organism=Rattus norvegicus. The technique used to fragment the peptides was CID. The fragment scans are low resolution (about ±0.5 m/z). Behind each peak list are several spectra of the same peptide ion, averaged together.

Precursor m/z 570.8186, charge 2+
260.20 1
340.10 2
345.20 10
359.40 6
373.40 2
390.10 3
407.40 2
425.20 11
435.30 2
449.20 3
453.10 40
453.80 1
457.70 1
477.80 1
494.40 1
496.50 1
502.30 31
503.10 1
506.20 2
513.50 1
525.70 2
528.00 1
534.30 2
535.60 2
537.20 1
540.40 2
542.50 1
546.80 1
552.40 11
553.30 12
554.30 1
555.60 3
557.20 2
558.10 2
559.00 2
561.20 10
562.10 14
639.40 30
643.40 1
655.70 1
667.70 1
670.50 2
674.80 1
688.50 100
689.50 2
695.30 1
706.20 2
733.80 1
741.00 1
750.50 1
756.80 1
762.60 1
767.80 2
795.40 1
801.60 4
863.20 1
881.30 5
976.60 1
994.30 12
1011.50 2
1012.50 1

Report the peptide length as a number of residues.
Peptide length = 9 residues.

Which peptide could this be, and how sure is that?
E[Glu->pyro-Glu]DLIWEILK, probability 99%

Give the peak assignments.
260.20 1 unknown
340.10 2 b3
345.20 10 y5++
359.40 6 unknown
373.40 2 y3
390.10 3 unknown
407.40 2 unknown
425.20 11 a4
435.30 2 unknown
449.20 3 unknown
453.10 40 b4
453.80 1 unknown
457.70 1 unknown
477.80 1 unknown
494.40 1 unknown
496.50 1 unknown
502.30 31 y4
503.10 1 y4 M+1
506.20 2 unknown
513.50 1 unknown
525.70 2 unknown
528.00 1 unknown
534.30 2 unknown
535.60 2 unknown
537.20 1 unknown
540.40 2 unknown
542.50 1 unknown
546.80 1 unknown
552.40 11 unknown
553.30 12 unknown
554.30 1 unknown
555.60 3 unknown
557.20 2 unknown
558.10 2 unknown
559.00 2 unknown
561.20 10 unknown
562.10 14 parent-H2O++
639.40 30 b5
643.40 1 unknown
655.70 1 unknown
667.70 1 unknown
670.50 2 y5-H2O
674.80 1 unknown
688.50 100 y5
689.50 2 y5 M+1
695.30 1 unknown
706.20 2 unknown
733.80 1 unknown
741.00 1 unknown
750.50 1 unknown
756.80 1 unknown
762.60 1 unknown
767.80 2 unknown
795.40 1 unknown
801.60 4 y6
863.20 1 unknown
881.30 5 b7
976.60 1 unknown
994.30 12 b8
1011.50 2 unknown
1012.50 1 unknown